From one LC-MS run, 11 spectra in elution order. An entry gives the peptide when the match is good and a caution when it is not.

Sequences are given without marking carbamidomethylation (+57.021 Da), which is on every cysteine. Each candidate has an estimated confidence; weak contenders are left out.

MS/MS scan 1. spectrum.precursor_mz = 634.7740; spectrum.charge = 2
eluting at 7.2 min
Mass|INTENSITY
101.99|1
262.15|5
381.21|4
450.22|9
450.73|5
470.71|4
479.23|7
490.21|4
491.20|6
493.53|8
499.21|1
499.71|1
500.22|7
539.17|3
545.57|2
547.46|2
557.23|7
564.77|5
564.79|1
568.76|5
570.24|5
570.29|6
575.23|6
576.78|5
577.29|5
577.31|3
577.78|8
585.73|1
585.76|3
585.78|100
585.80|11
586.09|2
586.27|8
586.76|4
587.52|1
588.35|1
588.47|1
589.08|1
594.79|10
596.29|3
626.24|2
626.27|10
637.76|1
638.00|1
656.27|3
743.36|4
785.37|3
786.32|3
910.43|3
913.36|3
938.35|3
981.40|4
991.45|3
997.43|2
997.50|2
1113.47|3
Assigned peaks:
  262.15 y2
  786.32 y6
  499.21 y8²⁺
  570.24 b6
  450.22 y8-H3PO4²⁺
  490.21 y8-H2O²⁺
  585.78 precursor-H3PO4²⁺
  499.71 y8²⁺+i
Best hit: GVDPNSRNS[+79.9663]SR
ID confidence: 0.65
Close rivals: GVDPNS[+79.9663]RNSSR (0.20)
Organism: Homo sapiens

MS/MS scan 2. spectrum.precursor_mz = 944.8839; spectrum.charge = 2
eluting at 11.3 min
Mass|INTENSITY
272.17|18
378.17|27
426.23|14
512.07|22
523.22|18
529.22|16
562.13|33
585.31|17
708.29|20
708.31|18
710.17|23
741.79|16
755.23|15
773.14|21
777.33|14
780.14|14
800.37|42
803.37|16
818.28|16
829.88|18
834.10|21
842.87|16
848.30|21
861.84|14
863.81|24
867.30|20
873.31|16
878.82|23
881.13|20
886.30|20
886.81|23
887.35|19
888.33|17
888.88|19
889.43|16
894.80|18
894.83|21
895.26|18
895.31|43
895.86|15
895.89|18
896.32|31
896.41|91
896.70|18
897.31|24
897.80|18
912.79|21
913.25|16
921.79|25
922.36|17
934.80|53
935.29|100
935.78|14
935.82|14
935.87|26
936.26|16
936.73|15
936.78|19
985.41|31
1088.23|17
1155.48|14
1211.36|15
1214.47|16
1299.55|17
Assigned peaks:
  272.17 y2
  741.79 y13²⁺
  708.29 b6
  895.89 precursor-H3PO4²⁺
  935.87 precursor-H2O²⁺
Best hit: YKDDADS[+79.9663]PTEDGDKPR
ID confidence: 0.45
Close rivals: YKDDADSPT[+79.9663]EDGDKPR (0.10)

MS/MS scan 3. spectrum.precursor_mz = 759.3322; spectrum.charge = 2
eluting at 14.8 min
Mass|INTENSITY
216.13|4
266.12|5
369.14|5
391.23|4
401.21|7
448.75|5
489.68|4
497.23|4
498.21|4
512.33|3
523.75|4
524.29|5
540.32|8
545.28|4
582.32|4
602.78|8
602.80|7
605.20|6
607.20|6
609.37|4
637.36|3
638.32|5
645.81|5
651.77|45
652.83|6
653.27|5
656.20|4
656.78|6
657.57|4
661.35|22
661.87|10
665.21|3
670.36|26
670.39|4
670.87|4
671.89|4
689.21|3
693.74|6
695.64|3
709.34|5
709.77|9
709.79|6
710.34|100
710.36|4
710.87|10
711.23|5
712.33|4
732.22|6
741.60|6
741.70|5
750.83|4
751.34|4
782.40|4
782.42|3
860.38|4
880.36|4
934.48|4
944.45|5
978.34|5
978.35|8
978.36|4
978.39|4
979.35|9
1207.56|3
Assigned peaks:
  498.21 y3
  665.21 y4
  978.35 y7
  489.68 y7²⁺
  651.77 y10²⁺
  216.13 b2
  540.32 b5
  637.36 b6
  880.36 y7-H3PO4
  497.23 y8-H3PO4²⁺
  602.78 y10-H3PO4²⁺
  609.37 a6
  710.34 precursor-H3PO4²⁺
  750.83 precursor-NH3²⁺
  638.32 internal-PNLPSE
  979.35 y7+i
Best hit: SKPNLPSES[+79.9663]RS[+79.9663]R
ID confidence: 0.35
Close rivals: SKPNLPS[+79.9663]ES[+79.9663]RSR (0.30); SKPNLPS[+79.9663]ESRS[+79.9663]R (0.30)
Organism: Homo sapiens

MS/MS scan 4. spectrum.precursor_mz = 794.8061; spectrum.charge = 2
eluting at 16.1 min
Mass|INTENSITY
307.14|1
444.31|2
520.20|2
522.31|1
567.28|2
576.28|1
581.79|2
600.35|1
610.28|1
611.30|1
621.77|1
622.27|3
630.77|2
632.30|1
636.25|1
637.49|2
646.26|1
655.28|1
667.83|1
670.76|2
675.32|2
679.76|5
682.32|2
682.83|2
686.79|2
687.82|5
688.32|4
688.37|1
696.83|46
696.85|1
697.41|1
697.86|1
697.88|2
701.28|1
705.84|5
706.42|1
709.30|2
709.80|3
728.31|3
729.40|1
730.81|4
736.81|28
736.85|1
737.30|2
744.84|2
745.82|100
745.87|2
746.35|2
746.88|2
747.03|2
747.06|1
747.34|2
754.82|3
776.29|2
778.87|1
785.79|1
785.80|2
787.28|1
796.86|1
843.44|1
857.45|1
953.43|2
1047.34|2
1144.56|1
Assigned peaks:
  444.31 y3
  611.30 y4
  636.25 y10²⁺
  679.76 y11²⁺
  600.35 y5-H3PO4
  729.40 y6-H3PO4
  953.43 y8-H3PO4
  630.77 y11-H3PO4²⁺
  670.76 y11-H2O²⁺
  520.20 b5-H2O
  1047.34 b10-H3PO4
  745.82 precursor-H3PO4²⁺
  785.80 precursor-H2O²⁺
Best hit: TESGYGS[+79.9663]ESS[+79.9663]LRR
ID confidence: 0.30
Close rivals: TESGY[+79.9663]GSESS[+79.9663]LRR (0.25); TESGYGS[+79.9663]ES[+79.9663]SLRR (0.15); TESGY[+79.9663]GSES[+79.9663]SLRR (0.10)
Organism: Homo sapiens

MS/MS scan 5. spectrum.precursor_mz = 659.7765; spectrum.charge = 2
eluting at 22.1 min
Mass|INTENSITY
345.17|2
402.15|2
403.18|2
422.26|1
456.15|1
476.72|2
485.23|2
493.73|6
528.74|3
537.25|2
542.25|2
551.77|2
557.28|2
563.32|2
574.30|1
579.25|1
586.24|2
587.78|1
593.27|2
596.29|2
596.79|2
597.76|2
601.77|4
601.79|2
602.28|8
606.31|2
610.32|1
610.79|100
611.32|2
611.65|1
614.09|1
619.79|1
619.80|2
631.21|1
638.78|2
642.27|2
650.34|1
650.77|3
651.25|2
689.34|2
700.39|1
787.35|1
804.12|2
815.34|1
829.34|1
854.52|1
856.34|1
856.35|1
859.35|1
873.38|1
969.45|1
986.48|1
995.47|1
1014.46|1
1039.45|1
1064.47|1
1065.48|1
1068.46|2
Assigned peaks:
  574.30 y4
  689.34 y5
  345.17 y5²⁺
  586.24 y9²⁺
  557.28 y4-NH3
  873.38 y7-H3PO4
  986.48 y8-H3PO4
  493.73 y8-H3PO4²⁺
  537.25 y9-H3PO4²⁺
  610.79 precursor-H3PO4²⁺
  650.77 precursor-H2O²⁺
  651.25 precursor-NH3²⁺
Best hit: FSLS[+79.9663]DDQRDR
ID confidence: 0.98
Close rivals: -
Matched intensity: 61% | Bonds covered: 3 of 9 | Organism: Homo sapiens

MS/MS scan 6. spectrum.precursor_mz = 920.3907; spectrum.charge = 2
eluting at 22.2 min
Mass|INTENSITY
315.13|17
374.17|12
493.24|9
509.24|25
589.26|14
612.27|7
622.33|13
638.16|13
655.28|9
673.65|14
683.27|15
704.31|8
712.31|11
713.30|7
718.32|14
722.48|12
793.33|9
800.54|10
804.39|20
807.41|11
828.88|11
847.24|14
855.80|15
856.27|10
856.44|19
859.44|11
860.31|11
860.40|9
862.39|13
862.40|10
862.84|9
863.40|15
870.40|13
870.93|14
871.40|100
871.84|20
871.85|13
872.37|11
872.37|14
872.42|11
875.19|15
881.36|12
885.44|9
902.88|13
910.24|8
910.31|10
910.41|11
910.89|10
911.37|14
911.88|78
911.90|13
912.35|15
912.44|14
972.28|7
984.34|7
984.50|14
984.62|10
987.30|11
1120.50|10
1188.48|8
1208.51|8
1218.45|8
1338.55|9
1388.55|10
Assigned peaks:
  509.24 y4
  622.33 y5
  856.44 y7
  984.50 y8
  374.17 b4
  856.27 b8
  984.34 b9
  1218.45 b11
  1388.55 b13
  871.40 precursor-H3PO4²⁺
  911.37 precursor-H2O²⁺
  911.88 precursor-NH3²⁺
Best hit: NSATS[+79.9663]ADEQPHIGNYR
ID confidence: 0.70
Close rivals: NS[+79.9663]ATSADEQPHIGNYR (0.10); NSAT[+79.9663]SADEQPHIGNYR (0.05)
Organism: Homo sapiens

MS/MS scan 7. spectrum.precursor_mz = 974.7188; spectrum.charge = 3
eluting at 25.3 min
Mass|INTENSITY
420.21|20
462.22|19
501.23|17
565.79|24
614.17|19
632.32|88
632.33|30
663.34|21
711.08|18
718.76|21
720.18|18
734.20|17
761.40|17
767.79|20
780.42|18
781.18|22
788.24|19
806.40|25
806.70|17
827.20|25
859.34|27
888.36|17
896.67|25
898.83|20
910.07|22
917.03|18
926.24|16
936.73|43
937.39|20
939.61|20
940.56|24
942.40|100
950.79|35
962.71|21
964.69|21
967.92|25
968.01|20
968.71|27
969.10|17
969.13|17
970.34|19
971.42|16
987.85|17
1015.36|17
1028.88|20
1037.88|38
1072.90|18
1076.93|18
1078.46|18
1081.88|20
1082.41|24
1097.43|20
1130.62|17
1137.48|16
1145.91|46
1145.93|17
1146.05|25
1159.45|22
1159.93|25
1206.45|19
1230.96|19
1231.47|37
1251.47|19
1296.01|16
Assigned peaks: no assignments
Best hit: none found

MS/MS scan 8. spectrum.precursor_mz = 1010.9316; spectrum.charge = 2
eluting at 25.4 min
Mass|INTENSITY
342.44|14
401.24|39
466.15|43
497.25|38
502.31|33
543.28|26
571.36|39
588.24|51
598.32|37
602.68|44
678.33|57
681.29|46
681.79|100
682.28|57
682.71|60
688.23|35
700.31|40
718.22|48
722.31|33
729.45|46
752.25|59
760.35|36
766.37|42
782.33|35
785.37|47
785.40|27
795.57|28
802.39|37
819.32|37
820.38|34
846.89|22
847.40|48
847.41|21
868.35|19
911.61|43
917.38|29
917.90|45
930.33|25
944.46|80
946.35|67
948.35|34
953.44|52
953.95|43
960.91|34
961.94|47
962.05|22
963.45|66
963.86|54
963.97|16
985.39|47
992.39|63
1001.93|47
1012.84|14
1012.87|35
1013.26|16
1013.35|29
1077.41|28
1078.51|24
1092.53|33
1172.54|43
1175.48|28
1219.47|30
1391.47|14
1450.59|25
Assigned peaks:
  946.35 y8
  1077.41 y9
  1219.47 y11
  401.24 b4
  802.39 b8
  944.46 b10
  598.32 b6-H2O
  785.37 b8-NH3
  961.94 precursor-H3PO4²⁺
  1001.93 precursor-H2O²⁺
Best hit: STVLTNGEAAMQSS[+79.9663]NSESK
ID confidence: 0.25
Close rivals: STVLTNGEAAMQS[+79.9663]SNSESK (0.15); STVLTNGEAAMQSSNSES[+79.9663]K (0.10); STVLTNGEAAMQSSNS[+79.9663]ESK (0.10)

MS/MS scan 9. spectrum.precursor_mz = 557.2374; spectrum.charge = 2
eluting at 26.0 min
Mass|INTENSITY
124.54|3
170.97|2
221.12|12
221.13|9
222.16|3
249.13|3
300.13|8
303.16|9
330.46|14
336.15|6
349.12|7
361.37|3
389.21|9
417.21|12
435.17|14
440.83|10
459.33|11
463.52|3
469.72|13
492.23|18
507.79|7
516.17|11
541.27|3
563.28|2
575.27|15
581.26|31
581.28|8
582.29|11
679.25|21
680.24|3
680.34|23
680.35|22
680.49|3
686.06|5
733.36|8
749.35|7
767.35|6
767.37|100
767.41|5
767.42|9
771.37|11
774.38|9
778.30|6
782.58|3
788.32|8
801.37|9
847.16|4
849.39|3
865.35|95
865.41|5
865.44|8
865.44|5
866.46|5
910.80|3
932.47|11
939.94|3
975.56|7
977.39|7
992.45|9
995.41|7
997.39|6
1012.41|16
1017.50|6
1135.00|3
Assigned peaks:
  516.17 y4
  679.25 y5
  778.30 y6
  865.35 y7
  1012.41 y8
  249.13 b2
  336.15 b3
  581.26 y5-H3PO4
  680.34 y6-H3PO4
  767.37 y7-H3PO4
  417.21 b4-H2O
  221.13 a2
Best hit: TFSVYSSS[+79.9663]R
ID confidence: 0.35
Close rivals: TFSVYSS[+79.9663]SR (0.35); TFSVYS[+79.9663]SSR (0.25)
Organism: Homo sapiens

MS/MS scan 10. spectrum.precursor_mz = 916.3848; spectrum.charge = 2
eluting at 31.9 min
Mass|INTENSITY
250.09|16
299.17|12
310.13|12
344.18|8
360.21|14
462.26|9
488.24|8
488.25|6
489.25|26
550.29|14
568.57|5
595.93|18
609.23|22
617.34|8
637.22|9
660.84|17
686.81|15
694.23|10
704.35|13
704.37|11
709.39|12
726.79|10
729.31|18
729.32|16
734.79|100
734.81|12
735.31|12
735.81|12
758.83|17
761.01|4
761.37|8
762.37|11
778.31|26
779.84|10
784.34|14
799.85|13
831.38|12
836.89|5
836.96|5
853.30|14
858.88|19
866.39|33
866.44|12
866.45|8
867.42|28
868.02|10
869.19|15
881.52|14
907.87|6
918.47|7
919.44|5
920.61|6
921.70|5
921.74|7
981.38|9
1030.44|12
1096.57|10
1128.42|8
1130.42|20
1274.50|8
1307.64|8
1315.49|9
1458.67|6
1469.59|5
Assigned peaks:
  488.25 y4
  1128.42 y10
  734.79 y13²⁺
  778.31 y14²⁺
  704.35 b6
  761.37 b7
  919.44 b9
  729.31 y6-NH3
  1030.44 y10-H3PO4
  729.32 y14-H3PO4²⁺
  907.87 precursor-NH3²⁺
Best hit: YLSPGWGSAS[+79.9663]EEEPSR
ID confidence: 0.60
Close rivals: YLSPGWGS[+79.9663]ASEEEPSR (0.20); YLSPGWGSASEEEPS[+79.9663]R (0.05)
Organism: Homo sapiens

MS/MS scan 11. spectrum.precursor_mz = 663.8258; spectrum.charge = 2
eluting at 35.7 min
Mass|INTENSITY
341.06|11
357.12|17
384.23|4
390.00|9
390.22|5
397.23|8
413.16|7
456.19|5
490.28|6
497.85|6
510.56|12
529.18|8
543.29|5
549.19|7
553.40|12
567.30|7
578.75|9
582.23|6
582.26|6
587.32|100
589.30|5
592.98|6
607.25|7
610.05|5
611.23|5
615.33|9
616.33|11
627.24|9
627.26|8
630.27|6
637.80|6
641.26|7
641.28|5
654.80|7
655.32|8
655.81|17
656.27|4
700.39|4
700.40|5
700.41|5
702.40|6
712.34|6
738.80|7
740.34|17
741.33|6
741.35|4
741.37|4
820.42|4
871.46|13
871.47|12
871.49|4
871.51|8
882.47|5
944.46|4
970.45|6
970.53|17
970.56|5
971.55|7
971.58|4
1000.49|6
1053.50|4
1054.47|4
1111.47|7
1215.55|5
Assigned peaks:
  587.32 y5
  700.40 y6
  871.46 y8
  970.53 y9
  357.12 b2
  456.19 b3
  627.26 b5
  740.34 b6
  655.32 precursor-NH3²⁺
Best hit: IY[+79.9663]VGNLPTDVR
ID confidence: 0.90
Close rivals: -
Matched intensity: 34% | Bonds covered: 4 of 10 | Organism: Homo sapiens

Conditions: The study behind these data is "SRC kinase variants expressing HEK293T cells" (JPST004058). This sample is of Homo sapiens origin. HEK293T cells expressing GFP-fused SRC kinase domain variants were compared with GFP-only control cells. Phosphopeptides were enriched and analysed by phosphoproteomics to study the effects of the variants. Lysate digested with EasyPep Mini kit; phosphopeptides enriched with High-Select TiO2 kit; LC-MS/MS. Sample details: strain: HEK293T; material: cell lysate; extract: TiO2 phosphopeptide enrichment. enzyme=trypsin.